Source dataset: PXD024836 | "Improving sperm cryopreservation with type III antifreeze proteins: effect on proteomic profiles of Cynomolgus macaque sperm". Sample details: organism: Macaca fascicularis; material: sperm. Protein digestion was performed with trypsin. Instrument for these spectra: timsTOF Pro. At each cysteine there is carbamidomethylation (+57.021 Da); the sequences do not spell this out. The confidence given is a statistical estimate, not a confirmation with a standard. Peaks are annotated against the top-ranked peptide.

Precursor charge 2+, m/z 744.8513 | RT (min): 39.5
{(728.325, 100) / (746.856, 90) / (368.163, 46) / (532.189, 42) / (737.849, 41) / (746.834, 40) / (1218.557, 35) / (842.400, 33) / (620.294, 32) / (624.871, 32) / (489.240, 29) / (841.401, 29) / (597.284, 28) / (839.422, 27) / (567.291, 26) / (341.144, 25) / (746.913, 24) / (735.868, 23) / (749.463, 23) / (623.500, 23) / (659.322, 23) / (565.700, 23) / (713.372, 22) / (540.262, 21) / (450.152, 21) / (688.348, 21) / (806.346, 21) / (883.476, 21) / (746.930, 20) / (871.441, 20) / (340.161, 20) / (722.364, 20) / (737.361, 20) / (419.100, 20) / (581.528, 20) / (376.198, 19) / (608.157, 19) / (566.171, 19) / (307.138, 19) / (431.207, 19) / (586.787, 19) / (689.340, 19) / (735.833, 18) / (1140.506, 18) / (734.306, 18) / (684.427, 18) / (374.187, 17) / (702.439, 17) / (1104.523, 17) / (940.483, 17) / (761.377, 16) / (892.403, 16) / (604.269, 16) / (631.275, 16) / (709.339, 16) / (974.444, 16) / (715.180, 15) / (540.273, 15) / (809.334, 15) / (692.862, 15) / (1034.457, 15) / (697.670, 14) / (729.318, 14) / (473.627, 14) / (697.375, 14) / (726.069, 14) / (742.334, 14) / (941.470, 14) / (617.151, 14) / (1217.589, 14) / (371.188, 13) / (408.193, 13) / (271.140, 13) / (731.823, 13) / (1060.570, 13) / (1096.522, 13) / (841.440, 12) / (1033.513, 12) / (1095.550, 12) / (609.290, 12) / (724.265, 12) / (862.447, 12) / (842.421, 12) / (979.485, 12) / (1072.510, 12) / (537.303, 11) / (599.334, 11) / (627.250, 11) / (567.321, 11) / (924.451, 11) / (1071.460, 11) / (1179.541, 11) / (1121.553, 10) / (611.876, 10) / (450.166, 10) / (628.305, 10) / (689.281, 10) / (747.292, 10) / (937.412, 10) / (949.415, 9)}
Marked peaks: b3 at 271.140 | b4-H2O at 368.163 | y4 at 540.273 | y5 at 597.284 | b6-NH3 at 631.275 | y11(2+) at 659.322 | y6 at 728.325 | parent-H2O(2+) at 735.833 | b7 at 761.377 | y7 at 841.401 | b8 at 892.403 | y8 at 940.483 | y10 at 1218.557
Assignment: NGVDYVIMGMPHR
Probability: 99%
Alternative assignments: none in contention
PTMs: none
Share of listed intensity explained: 19%
Order not shown by the fragments: N1-G2, D4-Y5, M10-R13